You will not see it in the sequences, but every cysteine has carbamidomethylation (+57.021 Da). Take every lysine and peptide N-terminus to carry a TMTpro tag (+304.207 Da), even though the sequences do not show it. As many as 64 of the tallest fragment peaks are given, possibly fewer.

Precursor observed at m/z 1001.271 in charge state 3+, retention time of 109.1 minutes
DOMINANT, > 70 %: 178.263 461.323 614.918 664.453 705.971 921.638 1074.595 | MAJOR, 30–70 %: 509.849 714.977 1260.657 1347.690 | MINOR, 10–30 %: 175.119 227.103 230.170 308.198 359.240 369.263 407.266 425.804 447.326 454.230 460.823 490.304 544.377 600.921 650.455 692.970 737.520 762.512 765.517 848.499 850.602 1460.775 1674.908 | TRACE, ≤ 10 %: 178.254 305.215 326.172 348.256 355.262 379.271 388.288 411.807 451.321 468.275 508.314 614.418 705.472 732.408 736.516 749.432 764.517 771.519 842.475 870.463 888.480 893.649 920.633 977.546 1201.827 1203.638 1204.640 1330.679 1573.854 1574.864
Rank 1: KLAPPLVTLLSGEPEVQYVALR
Match confidence: 0.99
Modifications: only the fixed ones
Share of listed intensity explained: 76%
Source protein: AP-2 complex subunit beta (Ap2b1, Q9DBG3)
Location: 283-304
Organism: Mus musculus
Precursor neutral mass: 3000.791 Da
Residues the ladder does not order: P5-L6, Q17-V19, A20-L21
Peak assignments: {"921.638": "b_3", "461.323": "b_3++", "1074.595": "y_9", "705.971": "b_8-H2O++", "614.918": "b_6++", "664.453": "b_7++", "714.977": "b_8++", "1347.690": "y_12", "509.849": "b_4++", "1260.657": "y_11", "737.520": "b_1", "1460.775": "y_13", "850.602": "b_2", "848.499": "y_7", "425.804": "b_2++", "175.119": "y_1", "407.266": "int. PPLV", "762.512": "b_9-H2O++", "308.198": "int. PPL", "1674.908": "y_15", "227.103": "int. EP", "454.230": "int. PEVQ", "369.263": "b_1++", "359.240": "y_3", "508.314": "int. PPLVT", "1204.640": "y_10 isotope", "1574.864": "y_14 isotope", "305.215": "tag ion", "749.432": "y_6", "1203.638": "y_10", "326.172": "int. PEV", "771.519": "b_9++", "893.649": "a_3", "732.408": "y_6-NH3", "1573.854": "y_14", "977.546": "y_8"}

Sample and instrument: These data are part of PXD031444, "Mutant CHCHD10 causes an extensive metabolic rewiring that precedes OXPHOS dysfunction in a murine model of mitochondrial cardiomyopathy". The material is from Mus musculus. Sample details: material: heart. The protease used was trypsin. How were the spectra acquired? On Orbitrap Fusion Lumos, using HCD.